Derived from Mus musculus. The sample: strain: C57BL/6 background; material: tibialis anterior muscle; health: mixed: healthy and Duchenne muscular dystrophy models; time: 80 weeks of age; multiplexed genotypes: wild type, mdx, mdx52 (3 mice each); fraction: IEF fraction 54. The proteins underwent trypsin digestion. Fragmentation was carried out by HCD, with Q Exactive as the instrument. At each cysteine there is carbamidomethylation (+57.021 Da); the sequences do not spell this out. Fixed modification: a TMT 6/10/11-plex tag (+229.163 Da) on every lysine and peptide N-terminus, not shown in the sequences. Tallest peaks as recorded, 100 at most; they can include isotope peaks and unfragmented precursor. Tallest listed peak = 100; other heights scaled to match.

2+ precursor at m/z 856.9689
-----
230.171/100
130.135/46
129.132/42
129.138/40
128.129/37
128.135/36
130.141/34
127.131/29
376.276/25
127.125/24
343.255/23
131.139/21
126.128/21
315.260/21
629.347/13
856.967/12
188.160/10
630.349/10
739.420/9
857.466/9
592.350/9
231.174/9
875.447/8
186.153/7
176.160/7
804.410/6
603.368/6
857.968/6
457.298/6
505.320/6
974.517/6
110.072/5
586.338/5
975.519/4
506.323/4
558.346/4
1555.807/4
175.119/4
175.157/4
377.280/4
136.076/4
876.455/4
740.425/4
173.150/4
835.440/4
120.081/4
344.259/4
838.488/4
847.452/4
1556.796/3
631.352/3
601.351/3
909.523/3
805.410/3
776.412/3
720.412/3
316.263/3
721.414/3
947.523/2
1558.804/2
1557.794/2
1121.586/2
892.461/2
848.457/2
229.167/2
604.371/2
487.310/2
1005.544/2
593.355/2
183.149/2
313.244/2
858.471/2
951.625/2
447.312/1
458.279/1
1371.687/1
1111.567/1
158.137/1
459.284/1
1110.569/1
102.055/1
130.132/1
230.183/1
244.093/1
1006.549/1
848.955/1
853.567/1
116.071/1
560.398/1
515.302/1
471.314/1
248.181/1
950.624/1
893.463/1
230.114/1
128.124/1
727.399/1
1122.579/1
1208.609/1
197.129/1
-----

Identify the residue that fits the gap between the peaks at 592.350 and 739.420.
Taking the difference yields 147.070, in agreement with phenylalanine (F), residue mass 147.068.

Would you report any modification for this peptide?
Yes, dioxidation on W4.

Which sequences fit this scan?
LNEW[+31.9898]AVFSEK (90%)

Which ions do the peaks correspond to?
376.276 (y1), 505.320 (y2), 592.350 (y3), 739.420 (y4), 838.488 (y5), 909.523 (y6), 343.255 (b1), 457.298 (b2), 586.338 (b3), 804.410 (b4), 875.447 (b5), 974.517 (b6), 1121.586 (b7), 1208.609 (b8), 487.310 (y2-18), 721.414 (y4-18), 1110.569 (y7-17), 315.260 (a1), 558.346 (a3), 776.412 (a4), 847.452 (a5), 856.967 (p^2+), 102.055 (Imm-E), 120.081 (Imm-F), 230.171 (whole tag), 126.128 (tag reporter), 127.125 (tag reporter), 127.131 (tag reporter), 128.124 (tag reporter), 128.129 (tag reporter), 128.135 (tag reporter), 129.132 (tag reporter), 129.138 (tag reporter), 130.132 (tag reporter), 130.135 (tag reporter), 130.141 (tag reporter), 131.139 (tag reporter), 231.174 (whole tag isotope), 316.263 (a1 isotope), 344.259 (b1 isotope), 377.280 (y1 isotope), 593.355 (y3 isotope), 740.425 (y4 isotope), 805.410 (b4 isotope), 848.457 (a5 isotope), 857.466 (p^2+ isotope), 857.968 (p^2+ 2nd isotope), 858.471 (p^2+ 3rd isotope), 876.455 (b5 isotope), 975.519 (b6 isotope), 1111.567 (y7-17 isotope), 1122.579 (b7 isotope)